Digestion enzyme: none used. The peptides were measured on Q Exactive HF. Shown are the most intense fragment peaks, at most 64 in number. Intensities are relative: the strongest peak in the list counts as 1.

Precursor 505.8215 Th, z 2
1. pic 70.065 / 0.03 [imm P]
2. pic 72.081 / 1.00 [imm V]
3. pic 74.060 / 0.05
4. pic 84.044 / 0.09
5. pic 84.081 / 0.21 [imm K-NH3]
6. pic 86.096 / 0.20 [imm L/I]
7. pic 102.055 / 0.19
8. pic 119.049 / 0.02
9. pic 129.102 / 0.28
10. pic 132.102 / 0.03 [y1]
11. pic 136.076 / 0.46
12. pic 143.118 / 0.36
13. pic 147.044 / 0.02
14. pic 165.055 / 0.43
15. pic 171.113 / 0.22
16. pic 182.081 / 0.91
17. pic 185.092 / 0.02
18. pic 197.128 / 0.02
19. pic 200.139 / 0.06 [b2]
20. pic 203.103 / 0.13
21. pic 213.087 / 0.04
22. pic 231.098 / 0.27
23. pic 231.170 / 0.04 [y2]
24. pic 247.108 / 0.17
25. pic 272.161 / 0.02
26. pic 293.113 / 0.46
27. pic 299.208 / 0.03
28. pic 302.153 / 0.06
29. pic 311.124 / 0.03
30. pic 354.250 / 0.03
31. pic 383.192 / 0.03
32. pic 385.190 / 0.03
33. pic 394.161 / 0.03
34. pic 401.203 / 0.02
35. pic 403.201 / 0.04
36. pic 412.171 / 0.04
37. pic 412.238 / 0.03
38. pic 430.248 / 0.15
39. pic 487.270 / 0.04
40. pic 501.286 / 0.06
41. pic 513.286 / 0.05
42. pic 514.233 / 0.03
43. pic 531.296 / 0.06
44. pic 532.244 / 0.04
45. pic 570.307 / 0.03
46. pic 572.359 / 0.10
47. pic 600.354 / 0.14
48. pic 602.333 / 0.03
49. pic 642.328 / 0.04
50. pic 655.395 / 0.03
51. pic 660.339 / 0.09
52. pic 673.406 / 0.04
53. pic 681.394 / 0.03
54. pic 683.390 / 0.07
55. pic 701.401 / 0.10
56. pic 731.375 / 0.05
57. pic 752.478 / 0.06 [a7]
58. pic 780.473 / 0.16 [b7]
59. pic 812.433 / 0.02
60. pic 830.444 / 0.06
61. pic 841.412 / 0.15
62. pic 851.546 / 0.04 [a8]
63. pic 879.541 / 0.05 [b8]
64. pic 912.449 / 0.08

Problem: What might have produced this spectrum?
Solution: KARDIPVVI (prob. 0.95)

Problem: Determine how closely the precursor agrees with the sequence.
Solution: The m/z should be 505.8215 in theory, so the error is 0.0 ppm.